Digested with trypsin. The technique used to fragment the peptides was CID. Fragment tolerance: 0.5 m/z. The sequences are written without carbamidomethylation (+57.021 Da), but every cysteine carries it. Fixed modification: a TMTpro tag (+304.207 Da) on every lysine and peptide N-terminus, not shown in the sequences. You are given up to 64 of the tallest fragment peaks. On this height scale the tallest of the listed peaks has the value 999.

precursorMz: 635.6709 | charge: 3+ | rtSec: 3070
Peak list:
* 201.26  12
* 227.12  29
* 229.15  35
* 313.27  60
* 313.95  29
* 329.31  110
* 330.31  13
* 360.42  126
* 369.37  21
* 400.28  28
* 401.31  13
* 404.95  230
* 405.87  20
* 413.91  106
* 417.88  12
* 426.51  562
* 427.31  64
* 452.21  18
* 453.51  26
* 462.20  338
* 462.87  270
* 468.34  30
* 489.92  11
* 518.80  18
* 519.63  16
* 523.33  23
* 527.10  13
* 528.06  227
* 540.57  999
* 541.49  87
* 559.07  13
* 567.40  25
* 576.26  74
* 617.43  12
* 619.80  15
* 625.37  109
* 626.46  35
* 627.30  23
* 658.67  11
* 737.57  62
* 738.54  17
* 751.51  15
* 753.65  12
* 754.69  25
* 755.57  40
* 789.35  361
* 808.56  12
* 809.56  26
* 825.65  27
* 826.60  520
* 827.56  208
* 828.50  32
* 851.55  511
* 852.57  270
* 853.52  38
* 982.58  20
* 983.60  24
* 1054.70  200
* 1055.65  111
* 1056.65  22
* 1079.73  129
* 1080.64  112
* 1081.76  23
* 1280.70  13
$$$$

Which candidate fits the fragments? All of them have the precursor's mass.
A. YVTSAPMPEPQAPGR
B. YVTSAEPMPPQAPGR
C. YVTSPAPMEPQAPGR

A fits best.

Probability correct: 99%
Peak identities:
540.57 y10++
426.51 y8++
826.60 b5+
851.55 y8+
789.35 b12++
852.57 y8+ isotope
528.06 b7++
827.56 b5+ isotope
1054.70 b7+
1079.73 y10+
1055.65 b7+ isotope
329.31 y3+
625.37 y6+
413.91 b5++
737.57 b4-H2O+
313.27 y6++
755.57 b4+
626.46 y6+ isotope
468.34 b1+
400.28 y4+
982.58 y9+
738.54 b4-H2O+ isotope